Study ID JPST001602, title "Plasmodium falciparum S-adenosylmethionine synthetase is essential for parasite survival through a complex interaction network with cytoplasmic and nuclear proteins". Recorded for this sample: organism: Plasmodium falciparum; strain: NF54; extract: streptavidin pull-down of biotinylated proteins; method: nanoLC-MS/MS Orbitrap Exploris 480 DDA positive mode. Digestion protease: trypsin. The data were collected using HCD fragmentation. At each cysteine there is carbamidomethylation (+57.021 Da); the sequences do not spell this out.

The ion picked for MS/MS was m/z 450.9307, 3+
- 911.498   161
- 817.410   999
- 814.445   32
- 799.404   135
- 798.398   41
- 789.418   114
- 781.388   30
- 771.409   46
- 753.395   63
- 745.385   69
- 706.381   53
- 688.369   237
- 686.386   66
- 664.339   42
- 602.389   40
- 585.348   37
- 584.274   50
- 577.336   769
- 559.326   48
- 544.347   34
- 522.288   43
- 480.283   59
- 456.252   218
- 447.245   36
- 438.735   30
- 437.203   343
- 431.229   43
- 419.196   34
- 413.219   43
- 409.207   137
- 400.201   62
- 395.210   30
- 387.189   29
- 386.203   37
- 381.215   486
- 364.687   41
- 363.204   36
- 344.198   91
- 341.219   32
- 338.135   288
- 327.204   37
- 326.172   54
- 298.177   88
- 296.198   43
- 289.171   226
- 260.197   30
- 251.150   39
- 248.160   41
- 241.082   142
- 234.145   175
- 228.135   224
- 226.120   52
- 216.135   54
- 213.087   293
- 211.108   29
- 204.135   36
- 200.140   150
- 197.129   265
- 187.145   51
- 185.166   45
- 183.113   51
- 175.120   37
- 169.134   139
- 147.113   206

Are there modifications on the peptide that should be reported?
No.

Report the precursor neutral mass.
Taking the proton mass 1.00728 off the m/z and then multiplying by 3 gives 1349.770 Da.

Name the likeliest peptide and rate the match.
INIVPQTSHITK
Assignment confidence: confident
Alternative assignments: n/a

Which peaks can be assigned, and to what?
147.113 y1 | 200.140 a2 | 211.108 b2-NH3 | 228.135 b2 | 248.160 y2 | 341.219 b3 | 447.245 y8-H2O++ | 456.252 y8++ | 686.386 y6 | 814.445 y7 | 911.498 y8

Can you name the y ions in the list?
y1, y2, y6, y7 and y8.

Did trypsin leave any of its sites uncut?
It has none.